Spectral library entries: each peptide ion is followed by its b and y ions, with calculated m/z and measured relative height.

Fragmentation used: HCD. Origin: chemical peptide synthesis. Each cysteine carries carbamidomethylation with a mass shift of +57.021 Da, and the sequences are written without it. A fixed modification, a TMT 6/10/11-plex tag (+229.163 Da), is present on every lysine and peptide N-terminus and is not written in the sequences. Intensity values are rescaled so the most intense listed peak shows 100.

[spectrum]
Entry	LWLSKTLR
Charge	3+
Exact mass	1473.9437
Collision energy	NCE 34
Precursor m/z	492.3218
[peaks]
(175.119;100.0) [y1] (288.203;6.2) [y2] (343.254;25.0) [b1] (389.251;4.2) [y3] (417.274;6.2) [y5^2]
(473.816;14.6) [y6^2] (529.334;25.0) [b2] (543.857;64.6) [b5^2] (566.856;68.8) [y7^2] (594.381;91.7) [b6^2]
(642.418;18.8) [b3] (650.923;85.4) [b7^2] (946.625;2.1) [y6]

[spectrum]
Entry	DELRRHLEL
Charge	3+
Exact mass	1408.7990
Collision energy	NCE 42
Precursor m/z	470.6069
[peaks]
(132.102;28.4) [y1] (261.145;12.3) [y2] (345.197;100.0) [b1] (372.216;14.8) [b4^2] (374.229;2.5) [y3]
(412.248;71.6) [y6^2] (450.267;18.5) [b5^2] (468.791;25.9) [y7^2] (474.240;81.5) [b2] (511.287;18.5) [y4]
(518.796;4.9) [b6^2] (533.312;14.8) [y8^2] (587.324;11.1) [b3] (667.389;4.9) [y5] (743.425;6.2) [b4]

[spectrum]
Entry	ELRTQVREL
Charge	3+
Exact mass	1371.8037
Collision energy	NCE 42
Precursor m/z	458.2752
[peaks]
(132.102;16.0) [y1] (261.145;1.0) [y2] (314.703;19.0) [b3^2] (359.213;100.0) [b1] (365.226;7.0) [b4^2]
(417.246;15.0) [y3] (429.256;49.0) [b5^2] (451.264;50.0) [y7^2] (472.297;38.0) [b2] (478.790;22.0) [b6^2]
(507.806;28.0) [y8^2] (516.314;22.0) [y4] (644.373;18.0) [y5] (729.446;4.0) [b4] (745.420;23.0) [y6]
(857.504;3.0) [b5] (956.573;1.0) [b6]

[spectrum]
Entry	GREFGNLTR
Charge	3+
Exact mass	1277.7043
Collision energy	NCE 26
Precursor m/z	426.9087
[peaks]
(175.119;100.0) [y1] (222.150;30.0) [b2^2] (276.167;26.0) [y2] (286.671;36.0) [b3^2] (354.195;4.0) [y6^2]
(360.206;7.0) [b4^2] (388.716;6.0) [b5^2] (389.251;29.0) [y3] (445.738;72.0) [b6^2] (502.280;69.0) [b7^2]
(503.294;38.0) [y4] (552.804;90.0) [b8^2] (560.315;64.0) [y5] (707.383;27.0) [y6] (836.426;15.0) [y7]
(890.468;4.0) [b6]

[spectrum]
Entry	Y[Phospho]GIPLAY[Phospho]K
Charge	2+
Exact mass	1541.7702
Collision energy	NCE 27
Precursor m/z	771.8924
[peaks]
(376.276;22.0) [y1] (473.200;14.0) [b1] (530.221;11.0) [b2] (619.305;10.0) [y2] (643.305;100.0) [b3]
(690.343;16.0) [y3] (740.358;4.0) [b4] (853.442;14.0) [b5] (900.479;89.0) [y5] (924.479;9.0) [b6]
(1013.563;4.0) [y6] (1070.585;9.0) [y7] (1167.509;6.0) [b7]

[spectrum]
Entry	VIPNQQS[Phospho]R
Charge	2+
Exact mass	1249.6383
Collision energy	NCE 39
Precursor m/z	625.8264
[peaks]
(175.119;25.0) [y1] (329.239;95.0) [b1] (442.323;100.0) [b2] (653.418;18.0) [b4] (781.477;10.0) [b5]
(909.536;3.0) [b6]

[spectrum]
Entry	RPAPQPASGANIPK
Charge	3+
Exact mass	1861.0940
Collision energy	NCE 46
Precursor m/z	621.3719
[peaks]
(193.639;1.0) [b1^2] (237.168;6.0) [y2^2] (277.684;6.0) [b3^2] (326.211;11.0) [b4^2] (376.276;22.0) [y1]
(386.271;15.0) [b1] (390.240;30.0) [b5^2] (438.766;18.0) [b6^2] (473.328;100.0) [y2] (474.285;8.0) [b7^2]
(483.324;1.0) [b2] (517.801;10.0) [b8^2] (546.312;19.0) [b9^2] (554.361;5.0) [b3] (581.830;6.0) [b10^2]
(586.413;3.0) [y3] (638.852;6.0) [b11^2] (651.414;4.0) [b4] (700.456;2.0) [y4] (779.473;15.0) [b5]
(1091.616;2.0) [b9] (1276.696;4.0) [b11]

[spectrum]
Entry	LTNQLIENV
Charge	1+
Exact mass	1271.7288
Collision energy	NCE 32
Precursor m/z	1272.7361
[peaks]
(343.254;26.0) [b1] (444.302;21.0) [b2] (558.345;27.0) [b3] (686.403;82.0) [b4] (799.488;100.0) [b5]
(912.572;58.0) [b6] (1041.614;33.0) [b7] (1155.657;17.0) [b8]

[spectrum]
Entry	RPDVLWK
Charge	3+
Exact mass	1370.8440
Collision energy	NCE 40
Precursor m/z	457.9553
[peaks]
(193.639;5.0) [b1^2] (242.166;1.0) [b2^2] (299.679;100.0) [b3^2] (349.213;6.0) [b4^2] (376.276;28.0) [y1]
(386.271;5.0) [b1] (405.755;5.0) [b5^2] (483.324;1.0) [b2] (498.795;2.0) [b6^2] (562.355;31.0) [y2]
(598.351;13.0) [b3] (675.439;9.0) [y3] (697.419;5.0) [b4] (774.508;6.0) [y4] (810.503;4.0) [b5]
(986.587;2.0) [y6] (996.583;1.0) [b6]

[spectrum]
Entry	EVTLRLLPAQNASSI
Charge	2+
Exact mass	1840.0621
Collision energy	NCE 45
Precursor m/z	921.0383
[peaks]
(132.102;18.7) [y1] (219.134;25.3) [y2] (359.213;100.0) [b1] (458.281;56.0) [b2] (527.845;13.3) [b7^2]
(559.329;77.3) [b3] (576.371;17.3) [b8^2] (611.890;14.7) [b9^2] (672.413;40.0) [b4] (675.919;30.7) [b10^2]
(732.940;30.7) [b11^2] (768.459;13.3) [b12^2] (828.514;21.3) [b5] (941.598;6.7) [b6] (1054.682;5.3) [b7]
(1222.772;5.3) [b9] (1350.831;4.0) [b10]

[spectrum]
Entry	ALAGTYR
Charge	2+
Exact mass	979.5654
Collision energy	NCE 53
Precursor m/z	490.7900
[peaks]
(175.119;75.0) [y1] (301.207;100.0) [b1] (338.182;12.0) [y2] (414.291;69.0) [b2] (439.230;2.0) [y3]
(485.328;40.0) [b3] (496.251;4.0) [y4] (542.350;33.0) [b4] (567.289;4.0) [y5] (643.398;2.0) [b5]
(680.373;2.0) [y6]

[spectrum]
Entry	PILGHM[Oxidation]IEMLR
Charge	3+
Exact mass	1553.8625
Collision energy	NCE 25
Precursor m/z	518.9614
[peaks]
(374.239;100.0) [b5^2] (447.757;100.0) [b6^2] (504.299;25.0) [b7^2] (548.286;50.0) [y4] (610.413;50.0) [b4]
(661.370;50.0) [y5] (808.406;25.0) [y6]

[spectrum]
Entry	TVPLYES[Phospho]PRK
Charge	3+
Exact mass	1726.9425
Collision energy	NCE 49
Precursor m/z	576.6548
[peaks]
(315.218;24.0) [y3^2] (331.218;84.0) [b1] (376.276;60.0) [y1] (430.286;100.0) [b2] (527.339;7.0) [b3]
(640.423;17.0) [b4] (803.486;2.0) [b5]